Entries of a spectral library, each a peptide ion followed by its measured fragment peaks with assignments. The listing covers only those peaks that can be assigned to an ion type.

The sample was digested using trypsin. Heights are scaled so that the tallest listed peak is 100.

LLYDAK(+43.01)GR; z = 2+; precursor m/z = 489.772
peak 136.076 61 (imm(Y))
peak 158.093 7 (y1-NH3)
peak 175.119 27 (y1)
peak 199.181 100 (a2)
peak 215.116 3 (y2-NH3)
peak 227.175 30 (b2)
peak 232.141 10 (y2)
peak 251.102 5 (internal YD-CO)
peak 279.099 8 (internal YD)
peak 350.133 5 (internal YDA)
peak 386.214 3 (y3-NH3)
peak 403.243 4 (y3)
peak 457.251 11 (y4-NH3)
peak 474.279 32 (y4)
peak 572.280 14 (y5-NH3)
peak 589.305 23 (y5)
peak 735.341 34 (y6-NH3)
peak 752.370 42 (y6)
peak 848.429 6 (y7-NH3)
peak 865.447 6 (y7)
Conf.: fairly high

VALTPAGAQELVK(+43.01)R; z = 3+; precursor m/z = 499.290
peak 143.118 77 (a2)
peak 171.113 100 (b2)
peak 175.119 73 (y1)
peak 226.118 29 (internal PAG)
peak 284.197 26 (b3)
peak 297.155 41 (internal PAGA)
peak 329.194 26 (y2-NH3)
peak 346.220 26 (y2)
peak 385.247 29 (b4)
peak 425.214 23 (internal PAGAQ)
peak 428.261 22 (y3-NH3)
peak 445.288 78 (y3)
peak 541.343 26 (y4-NH3)
peak 556.313 25 (y10^2+)
peak 558.374 46 (y4)
peak 592.342 20 (b7-H2O)
peak 610.356 25 (b7)
peak 670.388 26 (y5-NH3)
peak 687.417 54 (y5)
peak 798.449 20 (y6-NH3)
peak 815.466 14 (y6)
peak 943.535 21 (y8)
peak 1014.562 12 (y9)
Conf.: fairly high